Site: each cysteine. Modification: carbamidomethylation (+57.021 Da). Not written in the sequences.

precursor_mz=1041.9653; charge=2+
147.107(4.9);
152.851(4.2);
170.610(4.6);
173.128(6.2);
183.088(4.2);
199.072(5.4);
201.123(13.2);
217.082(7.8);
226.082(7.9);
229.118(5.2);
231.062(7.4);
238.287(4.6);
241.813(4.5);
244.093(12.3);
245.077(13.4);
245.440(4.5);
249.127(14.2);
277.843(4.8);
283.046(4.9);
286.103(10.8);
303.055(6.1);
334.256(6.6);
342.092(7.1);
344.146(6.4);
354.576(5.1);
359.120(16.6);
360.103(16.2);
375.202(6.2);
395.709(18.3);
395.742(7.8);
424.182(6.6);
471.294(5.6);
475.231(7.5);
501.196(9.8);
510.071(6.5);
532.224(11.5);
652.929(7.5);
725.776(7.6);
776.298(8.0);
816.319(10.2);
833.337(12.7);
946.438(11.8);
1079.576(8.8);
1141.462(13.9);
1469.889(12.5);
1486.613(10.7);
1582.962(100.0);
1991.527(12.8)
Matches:
1) NEDAAANFLLSESLDDEMV: 90%
Explained intensity: 26%
Bonds covered: 6 of 18
Protein match: UV excision repair protein RAD23 (Rad23, A9CBJ4)
Location: 336-354
Precursor neutral mass: 2081.916 Da
Peak identities: 226.082 -> b2-H2O | 244.093 -> b2 | 249.127 -> y2 | 342.092 -> b3-NH3 | 344.146 -> int LDD | 359.120 -> b3 | 360.103 -> int DDE | 375.202 -> int NFL | 501.196 -> b5 | 816.319 -> b8-NH3 | 833.337 -> b8 | 946.438 -> b9

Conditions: Sample origin: Schistosoma mansoni. Recorded for this sample: material: esophageal fragment; time: adult, 45 days after mouse infection. The peptides come from proteins digested with trypsin.